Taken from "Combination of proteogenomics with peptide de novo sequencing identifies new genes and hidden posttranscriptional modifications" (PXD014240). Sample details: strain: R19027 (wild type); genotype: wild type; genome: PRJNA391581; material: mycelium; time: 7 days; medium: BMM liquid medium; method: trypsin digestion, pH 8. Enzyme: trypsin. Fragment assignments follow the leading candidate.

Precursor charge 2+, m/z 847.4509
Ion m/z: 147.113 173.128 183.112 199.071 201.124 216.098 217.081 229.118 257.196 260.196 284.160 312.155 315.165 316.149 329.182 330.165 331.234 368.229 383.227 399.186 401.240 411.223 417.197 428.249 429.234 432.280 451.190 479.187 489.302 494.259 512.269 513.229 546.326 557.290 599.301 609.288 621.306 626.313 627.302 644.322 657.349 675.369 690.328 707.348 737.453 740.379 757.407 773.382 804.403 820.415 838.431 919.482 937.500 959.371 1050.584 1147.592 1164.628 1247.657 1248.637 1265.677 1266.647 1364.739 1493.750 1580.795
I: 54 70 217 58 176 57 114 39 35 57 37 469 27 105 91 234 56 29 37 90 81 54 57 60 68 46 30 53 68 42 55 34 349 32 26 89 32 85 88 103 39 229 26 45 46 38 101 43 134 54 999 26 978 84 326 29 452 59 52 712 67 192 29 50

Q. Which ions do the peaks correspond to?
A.
147.113	y1
173.128	a2
183.112	b2-H2O
199.071	internal-SE-H2O
201.124	b2
216.098	internal-TN
217.081	internal-SE
229.118	internal-EV
260.196	y2
312.155	b3-H2O
315.165	internal-VTN
316.149	internal-SEV
329.182	internal-TNL
330.165	b3
331.234	y3
401.240	a4
411.223	b4-H2O
417.197	internal-SEVT
428.249	internal-VTNL
429.234	b4
432.280	y4
489.302	y5
512.269	b5-H2O
546.326	y6
626.313	b6-H2O
627.302	b6-NH3
644.322	b6
657.349	y7-H2O
675.369	y7
740.379	b7-NH3
757.407	b7
820.415	y8-H2O
838.431	y8
919.482	y9-H2O
937.500	y9
1050.584	y10
1147.592	y11-NH3
1164.628	y11
1247.657	y12-H2O
1248.637	y12-NH3
1265.677	y12
1364.739	y13

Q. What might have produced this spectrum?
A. ISEVTNLVYEGGTALK 0.99

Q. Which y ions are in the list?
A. y1, y2, y3, y4, y5, y6, y7, y8, y9, y10, y11, y12 and y13.

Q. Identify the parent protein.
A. Polysaccharide lyase (SMACR_09293, A0A8S9A3G3), residues 44 to 59.

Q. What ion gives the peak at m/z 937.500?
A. The annotation at m/z 937.500 is y9, which stands for the last 9 residues (VYEGGTALK), charge 1+.